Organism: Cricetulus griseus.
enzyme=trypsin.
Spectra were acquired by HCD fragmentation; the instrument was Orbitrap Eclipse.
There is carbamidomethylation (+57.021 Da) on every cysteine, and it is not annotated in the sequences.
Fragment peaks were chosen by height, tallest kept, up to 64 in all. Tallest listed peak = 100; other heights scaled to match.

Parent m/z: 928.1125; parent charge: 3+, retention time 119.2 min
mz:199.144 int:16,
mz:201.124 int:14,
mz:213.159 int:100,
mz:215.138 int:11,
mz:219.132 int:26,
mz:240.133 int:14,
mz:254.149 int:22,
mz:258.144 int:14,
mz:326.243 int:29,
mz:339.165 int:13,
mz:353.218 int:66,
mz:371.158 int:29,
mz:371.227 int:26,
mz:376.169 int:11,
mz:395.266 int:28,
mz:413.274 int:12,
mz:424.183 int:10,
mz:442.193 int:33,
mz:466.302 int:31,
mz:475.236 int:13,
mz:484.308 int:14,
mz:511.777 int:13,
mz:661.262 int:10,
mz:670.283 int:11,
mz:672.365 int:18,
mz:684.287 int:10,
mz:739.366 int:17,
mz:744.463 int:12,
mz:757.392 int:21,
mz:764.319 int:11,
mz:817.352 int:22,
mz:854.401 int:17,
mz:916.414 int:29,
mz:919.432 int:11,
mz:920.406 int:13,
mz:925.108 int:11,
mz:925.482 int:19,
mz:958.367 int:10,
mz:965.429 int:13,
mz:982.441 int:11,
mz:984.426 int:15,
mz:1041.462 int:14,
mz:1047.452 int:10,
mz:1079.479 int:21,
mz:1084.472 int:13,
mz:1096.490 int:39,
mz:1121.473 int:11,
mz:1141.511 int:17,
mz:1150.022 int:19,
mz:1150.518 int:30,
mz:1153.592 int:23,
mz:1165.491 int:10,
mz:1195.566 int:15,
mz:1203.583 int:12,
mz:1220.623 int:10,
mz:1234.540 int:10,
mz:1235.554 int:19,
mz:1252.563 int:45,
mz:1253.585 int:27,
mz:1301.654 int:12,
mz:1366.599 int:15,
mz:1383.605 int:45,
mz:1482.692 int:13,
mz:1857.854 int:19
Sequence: VIISAPSADAPMFVMGVNQDKYDNSL
Probability: 0.99
Formula: C122H192N30O40S2
Monoisotopic mass: 2781.3354 Da
Error: -7.1 ppm
Cleavages seen: 15 of 25
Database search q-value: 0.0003
Precursor neutral mass: 2781.316 Da
Fragment annotation:
201.12,y2-H2O
213.16,b2
219.13,y2
326.24,b3
371.16,internal PSAD
376.17,internal PMF
395.27,b4-H2O
413.27,b4
442.19,internal PSADA
466.30,b5-H2O
475.24,internal PMFV
484.31,b5
739.37,y6
854.40,y7
920.41,y16-H2O 2+
925.48,b10
965.43,y8-NH3
982.44,y8
1079.48,y9-NH3
1096.49,y9
1141.51,y21-NH3 2+
1150.02,y21 2+
1150.52,y21 2+ isotope
1153.59,b12
1195.57,y10
1235.55,y11-NH3
1252.56,y11
1366.60,y12-NH3
1383.61,y12
1482.69,y13
1857.85,y16